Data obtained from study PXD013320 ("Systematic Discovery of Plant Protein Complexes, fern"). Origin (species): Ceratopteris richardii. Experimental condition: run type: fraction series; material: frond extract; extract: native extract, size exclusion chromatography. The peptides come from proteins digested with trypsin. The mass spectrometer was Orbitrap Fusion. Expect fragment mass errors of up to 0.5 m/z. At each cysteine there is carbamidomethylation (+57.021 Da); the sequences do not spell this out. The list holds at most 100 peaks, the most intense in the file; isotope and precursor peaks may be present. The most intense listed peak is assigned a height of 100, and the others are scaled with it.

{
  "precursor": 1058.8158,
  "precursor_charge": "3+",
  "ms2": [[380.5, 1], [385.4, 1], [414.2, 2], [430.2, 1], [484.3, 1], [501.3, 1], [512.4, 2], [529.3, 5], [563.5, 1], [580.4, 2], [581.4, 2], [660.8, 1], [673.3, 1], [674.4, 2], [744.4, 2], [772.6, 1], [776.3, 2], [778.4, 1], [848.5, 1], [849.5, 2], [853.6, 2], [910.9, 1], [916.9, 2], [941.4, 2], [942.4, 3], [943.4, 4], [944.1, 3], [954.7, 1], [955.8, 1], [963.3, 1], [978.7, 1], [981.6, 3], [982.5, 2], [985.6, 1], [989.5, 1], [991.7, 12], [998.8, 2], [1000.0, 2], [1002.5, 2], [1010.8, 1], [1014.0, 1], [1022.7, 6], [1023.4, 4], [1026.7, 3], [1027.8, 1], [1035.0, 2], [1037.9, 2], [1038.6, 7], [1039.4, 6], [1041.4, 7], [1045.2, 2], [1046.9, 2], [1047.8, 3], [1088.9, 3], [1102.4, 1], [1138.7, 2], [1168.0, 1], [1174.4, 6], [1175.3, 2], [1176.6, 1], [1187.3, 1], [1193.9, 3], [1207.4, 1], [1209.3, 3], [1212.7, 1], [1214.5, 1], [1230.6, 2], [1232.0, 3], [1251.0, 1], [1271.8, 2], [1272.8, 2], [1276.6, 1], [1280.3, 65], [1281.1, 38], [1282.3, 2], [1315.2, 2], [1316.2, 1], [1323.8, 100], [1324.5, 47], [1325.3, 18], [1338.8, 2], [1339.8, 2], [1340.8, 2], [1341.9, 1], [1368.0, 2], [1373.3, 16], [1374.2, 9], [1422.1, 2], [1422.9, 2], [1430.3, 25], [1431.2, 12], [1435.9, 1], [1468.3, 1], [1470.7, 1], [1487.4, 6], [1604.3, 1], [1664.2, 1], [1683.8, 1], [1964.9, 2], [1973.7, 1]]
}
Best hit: TTLNVSPDAVVDEEDETEEVEEAPEDGKK - 99%
Modifications: none
Formula: C131H208N32O59
Precursor mass error: -0.1 ppm
Share of listed intensity explained: 53%
Bonds covered: 8 of 28
Protein: Endoplasmin homolog (KP509_32G055000, A0A8T2QTH4)
Protein positions: 759-787
Species: Ceratopteris richardii
Measured neutral mass: 3173.426 Da
Labelled peaks: 512.4 [b5-NH3] | 529.3 [b5] | 744.4 [y7] | 991.7 [y27^3+] | 1088.9 [y19^2+] | 1138.7 [y20^2+] | 1280.3 [y23^2+] | 1323.8 [y24^2+] | 1324.5 [b13-NH3] | 1373.3 [y25^2+] | 1430.3 [y26^2+]